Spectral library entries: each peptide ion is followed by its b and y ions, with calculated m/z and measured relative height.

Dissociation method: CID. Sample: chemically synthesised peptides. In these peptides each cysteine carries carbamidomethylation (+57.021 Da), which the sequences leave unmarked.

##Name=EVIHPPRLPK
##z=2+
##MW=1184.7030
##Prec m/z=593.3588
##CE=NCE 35
(229.118 7%) = b2
(244.166 5%) = y2
(288.661 2%) = b5^2
(337.187 2%) = b6^2
(342.202 4%) = b3
(354.232 7%) = y6^2
(357.250 5%) = y3
(415.238 4%) = b7^2
(422.761 58%) = y7^2
(471.780 9%) = b8^2
(479.261 63%) = b4
(479.303 63%) = y8^2
(513.351 3%) = y4
(520.306 23%) = b9^2
(576.314 43%) = b5
(610.404 9%) = y5
(673.367 5%) = b6
(707.456 100%) = y6
(829.468 4%) = b7
(844.515 13%) = y7
(942.552 9%) = b8
(957.599 3%) = y8
(1039.605 13%) = b9
(1056.668 2%) = y9
$$$$

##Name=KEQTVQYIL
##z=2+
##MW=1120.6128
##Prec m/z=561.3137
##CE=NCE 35
(245.186 6%) = y2
(258.145 1%) = b2
(293.663 1%) = b5^2
(357.693 1%) = b6^2
(386.203 3%) = b3
(408.249 10%) = y3
(439.224 46%) = b7^2
(487.251 24%) = b4
(495.766 100%) = b8^2
(536.308 30%) = y4
(586.320 40%) = b5
(635.376 2%) = y5
(714.378 25%) = b6
(736.424 2%) = y6
(864.483 1%) = y7
(877.441 48%) = b7
(990.525 15%) = b8
(993.525 1%) = y8
$$$$

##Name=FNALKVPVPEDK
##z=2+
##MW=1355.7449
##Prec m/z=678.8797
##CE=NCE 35
(262.119 39%) = b2
(262.140 39%) = y2
(333.156 34%) = b3
(337.205 1%) = b6^2
(385.732 1%) = b7^2
(391.182 1%) = y3
(392.216 1%) = y7^2
(435.266 1%) = b8^2
(446.240 17%) = b4
(456.263 1%) = y8^2
(483.792 1%) = b9^2
(488.235 100%) = y4
(548.313 15%) = b10^2
(548.324 15%) = y10^2
(574.335 10%) = b5
(587.304 3%) = y5
(605.346 18%) = y11^2
(605.827 18%) = b11^2
(673.403 16%) = b6
(684.356 25%) = y6
(770.456 5%) = b7
(783.425 59%) = y7
(869.524 62%) = b8
(911.520 43%) = y8
(966.577 2%) = b9
(1024.604 17%) = y9
(1095.620 29%) = b10
(1095.641 29%) = y10
(1209.684 3%) = y11
(1210.647 11%) = b11
$$$$

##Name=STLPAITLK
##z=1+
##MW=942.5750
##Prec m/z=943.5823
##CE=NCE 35
(302.171 1%) = b3
(361.245 20%) = y3
(399.224 1%) = b4
(470.261 9%) = b5
(474.329 11%) = y4
(545.366 2%) = y5
(583.345 12%) = b6
(642.419 100%) = y6
(684.393 8%) = b7
(755.503 15%) = y7
(797.477 8%) = b8
(856.550 1%) = y8
$$$$

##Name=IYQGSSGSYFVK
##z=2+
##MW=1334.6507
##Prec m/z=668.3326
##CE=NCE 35
(246.181 3%) = y2
(277.155 22%) = b2
(393.250 9%) = y3
(394.203 2%) = y7^2
(405.213 23%) = b3
(462.235 7%) = b4
(466.230 1%) = y9^2
(530.259 56%) = y10^2
(549.267 6%) = b5
(556.313 7%) = y4
(611.791 25%) = y11^2
(636.299 6%) = b6
(643.345 7%) = y5
(693.320 2%) = b7
(700.366 26%) = y6
(780.352 2%) = b8
(787.398 26%) = y7
(874.430 20%) = y8
(931.452 100%) = y9
(943.416 3%) = b9
(1059.510 64%) = y10
(1090.484 5%) = b10
(1189.552 12%) = b11
(1222.574 2%) = y11
$$$$

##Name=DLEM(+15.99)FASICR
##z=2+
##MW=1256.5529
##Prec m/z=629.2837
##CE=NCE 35
(229.118 9%) = b2
(335.150 52%) = y2
(358.161 9%) = b3
(377.189 1%) = y6^2
(448.234 28%) = y3
(450.707 5%) = y7^2
(505.196 23%) = b4
(515.228 37%) = y8^2
(535.266 100%) = y4
(571.770 4%) = y9^2
(606.303 59%) = y5
(652.265 26%) = b5
(723.302 64%) = b6
(753.371 39%) = y6
(810.334 17%) = b7
(900.407 32%) = y7
(923.418 18%) = b8
(1029.449 13%) = y8
(1083.448 10%) = b9
$$$$

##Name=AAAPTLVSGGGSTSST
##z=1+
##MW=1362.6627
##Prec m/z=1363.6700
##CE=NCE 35
(395.177 1%) = y4
(412.219 1%) = b5
(482.209 2%) = y5
(525.303 3%) = b6
(539.231 1%) = y6
(596.252 3%) = y7
(624.372 11%) = b7
(653.274 5%) = y8
(711.404 8%) = b8
(740.306 39%) = y9
(768.425 5%) = b9
(825.446 7%) = b10
(839.374 17%) = y10
(882.468 11%) = b11
(952.458 9%) = y11
(969.500 14%) = b12
(1053.506 2%) = y12
(1070.548 17%) = b13
(1150.559 100%) = y13
(1157.580 21%) = b14
(1221.596 49%) = y14
(1244.612 25%) = b15
(1292.633 1%) = y15
$$$$

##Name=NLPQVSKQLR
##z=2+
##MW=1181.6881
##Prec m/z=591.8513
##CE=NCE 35
(175.119 1%) = y1
(228.134 2%) = b2
(288.203 1%) = y2
(316.198 1%) = y5^2
(325.187 2%) = b3
(365.732 1%) = y6^2
(384.224 1%) = b7^2
(416.262 2%) = y3
(429.761 1%) = y7^2
(448.253 1%) = b8^2
(453.246 1%) = b4
(478.288 100%) = y8^2
(504.795 1%) = b9^2
(534.830 4%) = y9^2
(544.357 1%) = y4
(552.314 1%) = b5
(631.389 6%) = y5
(639.346 1%) = b6
(730.457 5%) = y6
(767.441 1%) = b7
(858.516 1%) = y7
(895.500 1%) = b8
(955.568 18%) = y8
(1008.584 1%) = b9
$$$$

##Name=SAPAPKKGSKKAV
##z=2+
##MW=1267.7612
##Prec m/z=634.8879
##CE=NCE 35
(189.123 1%) = y2
(256.129 3%) = b3
(317.218 6%) = y3
(327.166 3%) = b4
(445.313 1%) = y4
(471.808 15%) = y9^2
(476.782 3%) = b10^2
(532.345 3%) = y5
(540.830 37%) = b11^2
(552.314 1%) = b6
(555.853 100%) = y11^2
(576.348 28%) = b12^2
(589.367 5%) = y6
(591.372 2%) = y12^2
(680.409 3%) = b7
(717.462 2%) = y7
(737.430 1%) = b8
(824.462 2%) = b9
(845.557 3%) = y8
(942.609 22%) = y9
(952.557 9%) = b10
(1013.647 3%) = y10
(1080.652 1%) = b11
(1110.699 4%) = y11
$$$$

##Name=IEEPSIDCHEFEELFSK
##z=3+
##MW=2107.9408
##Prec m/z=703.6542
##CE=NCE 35
(234.145 2%) = y2
(243.134 87%) = b2
(312.174 1%) = y5^2
(372.177 56%) = b3
(376.695 1%) = y6^2
(381.213 13%) = y3
(450.229 1%) = y7^2
(469.229 1%) = b4
(494.297 9%) = y4
(514.750 1%) = y8^2
(541.235 2%) = b9^2
(556.261 1%) = b5
(583.280 6%) = y9^2
(605.756 3%) = b10^2
(623.340 25%) = y5
(669.345 7%) = b6
(720.809 100%) = y11^2
(743.811 3%) = b12^2
(752.383 8%) = y6
(777.351 17%) = y12^2
(784.372 13%) = b7
(899.451 9%) = y7
(944.403 1%) = b8
(981.925 2%) = b16^2
(1028.494 6%) = y8
(1081.462 1%) = b9
(1165.552 2%) = y9
(1210.505 1%) = b10
(1325.583 6%) = y10
(1357.573 1%) = b11
(1440.610 3%) = y11
(1486.615 1%) = b12
(1553.694 1%) = y12
(1615.658 1%) = b13
(1640.726 1%) = y13
$$$$

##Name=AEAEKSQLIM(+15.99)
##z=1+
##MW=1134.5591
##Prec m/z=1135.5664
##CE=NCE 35
(392.221 1%) = y3
(401.167 3%) = b4
(520.280 1%) = y4
(529.262 7%) = b5
(607.312 2%) = y5
(616.294 6%) = b6
(735.407 7%) = y6
(744.352 11%) = b7
(857.436 35%) = b8
(864.450 4%) = y7
(935.487 11%) = y8
(970.520 100%) = b9
(1064.529 1%) = y9
$$$$

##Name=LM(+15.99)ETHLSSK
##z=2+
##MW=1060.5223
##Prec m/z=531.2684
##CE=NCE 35
(234.145 22%) = y2
(261.127 17%) = b2
(286.164 2%) = y5^2
(314.642 1%) = b5^2
(321.177 32%) = y3
(371.184 2%) = b6^2
(390.169 10%) = b3
(401.209 7%) = y7^2
(434.261 26%) = y4
(458.216 12%) = b8^2
(474.726 69%) = y8^2
(491.217 19%) = b4
(571.320 22%) = y5
(628.276 12%) = b5
(672.367 29%) = y6
(741.360 25%) = b6
(801.410 100%) = y7
(828.392 27%) = b7
(915.424 33%) = b8
(948.445 5%) = y8
$$$$

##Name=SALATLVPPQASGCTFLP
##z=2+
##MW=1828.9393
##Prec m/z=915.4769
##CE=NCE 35
(272.160 1%) = b3
(343.198 1%) = b4
(376.223 1%) = y3
(444.245 1%) = b5
(477.271 1%) = y4
(557.329 4%) = b6
(656.398 49%) = b7
(694.323 1%) = y6
(753.451 1%) = b8
(781.355 1%) = y7
(852.392 1%) = y8
(978.562 1%) = b10
(980.451 1%) = y9
(1049.599 1%) = b11
(1077.503 1%) = y10
(1136.631 1%) = b12
(1174.556 100%) = y11
(1193.652 1%) = b13
(1273.625 2%) = y12
(1353.683 1%) = b14
(1386.709 1%) = y13
(1454.731 1%) = b15
(1487.756 2%) = y14
(1558.793 1%) = y15
(1601.799 3%) = b16
(1714.883 1%) = b17
$$$$

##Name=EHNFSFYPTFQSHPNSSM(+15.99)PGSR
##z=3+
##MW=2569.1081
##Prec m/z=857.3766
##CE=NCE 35
(262.151 1%) = y2
(267.109 2%) = b2
(282.134 3%) = y5^2
(308.130 2%) = b5^2
(319.172 1%) = y3
(325.650 1%) = y6^2
(369.166 2%) = y7^2
(381.152 6%) = b3
(416.225 5%) = y4
(426.187 2%) = y8^2
(463.196 1%) = b7^2
(511.722 6%) = b8^2
(528.220 8%) = b4
(543.243 2%) = y10^2
(562.246 2%) = b9^2
(563.261 5%) = y5
(586.759 5%) = y11^2
(615.252 10%) = b5
(635.780 5%) = b10^2
(650.789 13%) = y12^2
(724.323 6%) = y13^2
(737.325 6%) = y7
(743.325 15%) = b12^2
(762.321 12%) = b6
(811.855 11%) = b13^2
(823.373 81%) = y15^2
(851.368 1%) = y8
(860.381 1%) = b14^2
(904.905 52%) = y16^2
(917.403 3%) = b15^2
(925.384 7%) = b7
(948.420 21%) = y9
(978.439 46%) = y17^2
(1004.435 2%) = b17^2
(1021.955 100%) = y18^2
(1022.437 100%) = b8
(1077.952 4%) = b18^2
(1085.479 4%) = y10
(1095.489 25%) = y19^2
(1126.479 5%) = b19^2
(1152.511 65%) = y20^2
(1154.990 9%) = b20^2
(1172.511 7%) = y11
(1198.505 3%) = b21^2
(1221.040 1%) = y21^2
(1270.553 2%) = b10
(1300.570 2%) = y12
(1398.611 3%) = b11
(1485.643 6%) = b12
(1548.686 1%) = y14
(1622.702 1%) = b13
(1645.739 1%) = y15
$$$$